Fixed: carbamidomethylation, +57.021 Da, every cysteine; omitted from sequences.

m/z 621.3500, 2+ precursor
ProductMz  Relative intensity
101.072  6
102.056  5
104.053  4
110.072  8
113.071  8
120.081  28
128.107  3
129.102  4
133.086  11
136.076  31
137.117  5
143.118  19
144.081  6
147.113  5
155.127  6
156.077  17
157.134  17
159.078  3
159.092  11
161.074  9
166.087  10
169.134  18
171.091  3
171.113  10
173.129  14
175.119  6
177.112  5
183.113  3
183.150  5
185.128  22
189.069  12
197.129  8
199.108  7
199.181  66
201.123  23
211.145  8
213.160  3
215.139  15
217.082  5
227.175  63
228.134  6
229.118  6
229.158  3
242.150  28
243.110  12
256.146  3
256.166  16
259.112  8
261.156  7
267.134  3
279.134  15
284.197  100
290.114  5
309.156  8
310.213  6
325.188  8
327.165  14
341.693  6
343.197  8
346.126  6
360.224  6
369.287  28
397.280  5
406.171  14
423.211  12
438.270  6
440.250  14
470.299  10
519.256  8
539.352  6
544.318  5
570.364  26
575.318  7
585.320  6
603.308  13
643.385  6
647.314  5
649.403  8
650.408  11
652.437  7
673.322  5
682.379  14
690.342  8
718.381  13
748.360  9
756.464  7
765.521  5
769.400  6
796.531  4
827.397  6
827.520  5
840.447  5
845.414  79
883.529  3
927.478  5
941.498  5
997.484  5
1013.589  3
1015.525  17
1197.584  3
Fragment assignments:
Q immonium 101.072
H immonium 110.072
Y immonium 136.076
y1 156.077
a2 199.181
b2 227.175
y2 243.110
b3 284.197
internal-PTQ-H2O 309.156
internal-TQL-H2O 325.188
internal-PTQ 327.165
internal-TQL 343.197
a4 369.287
b4 397.280
y3 406.171
y7++ 423.211
internal-IPTQ 440.250
y4 519.256
y5 647.314
internal-PTQLYS 690.342
y6 748.360
y7-H2O 827.397
y7 845.414
y9 1015.525
Likeliest peptide: ILGIPTQLYSH (almost certain)
Formula: C58H92N14O16
Error: +3.1 ppm
Share of listed intensity explained: 46%
Cleavages seen: 9 of 10
Measured neutral mass: 1240.685 Da
Residues whose order the peaks leave open: none

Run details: Biological source: Homo sapiens. The sample: material: formalin-fixed paraffin-embedded tumor tissue; clinical group: diffuse large B-cell lymphoma; mixed: patient tumor and super-SILAC cell line standard; extract: tryptic peptides, strong anion exchange fractionation. Spectra were acquired by HCD fragmentation.